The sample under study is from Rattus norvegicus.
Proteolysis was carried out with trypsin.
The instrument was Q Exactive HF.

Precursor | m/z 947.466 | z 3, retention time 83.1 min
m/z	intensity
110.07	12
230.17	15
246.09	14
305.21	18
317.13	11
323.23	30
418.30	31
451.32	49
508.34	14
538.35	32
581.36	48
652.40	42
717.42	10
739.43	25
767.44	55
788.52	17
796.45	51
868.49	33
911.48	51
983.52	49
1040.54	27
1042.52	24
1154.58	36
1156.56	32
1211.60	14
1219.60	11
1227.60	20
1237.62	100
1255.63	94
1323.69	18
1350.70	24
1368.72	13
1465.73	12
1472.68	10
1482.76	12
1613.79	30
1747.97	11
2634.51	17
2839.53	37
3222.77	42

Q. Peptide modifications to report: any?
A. Yes, the following: a TMTpro tag on the N-terminus and a TMTpro tag on K20.

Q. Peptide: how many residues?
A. Length: 20 residues.

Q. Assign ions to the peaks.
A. 451.32 [y1 +K(tmtpro)]; 538.35 [y2 +S]; 652.40 [y3 +N]; 739.43 [y4 +S]; 796.45 [y5 +G]; 911.48 [y6 +D]; 1042.52 [y7 +M]; 1156.56 [y8 +N]; 1227.60 [y9 +A]; 1472.68 [y11 +NM]; 418.30 [b1 +(tmtpro)-L]; 581.36 [b2 +Y]; 767.44 [b3 +W]; 868.49 [b4 +T]; 983.52 [b5 +D]; 1040.54 [b6 +G]; 1154.58 [b7 +N]; 1255.63 [b8 +T]; 1368.72 [b9 +I]; 1482.76 [b10 +N]; 1613.79 [b11 +M]; 1237.62 [b8-H2O]; 1350.70 [b9-H2O]; 1465.73 [b10-NH3]; 246.09 [int. NM]; 317.13 [int. NMA]; 305.21 [tag ion]

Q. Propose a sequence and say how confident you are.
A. (tmtpro)-LYWTDGNTINMANMDGSNSK(tmtpro) (prob. 99%)

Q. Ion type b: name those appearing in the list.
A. b1, b2, b3, b4, b5, b6, b7, b8, b9, b10 and b11.

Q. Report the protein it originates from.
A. LDL receptor related protein 1B (Lrp1b, F1M443), residues 1384 to 1403 (not unique: other genes encoding it, 1).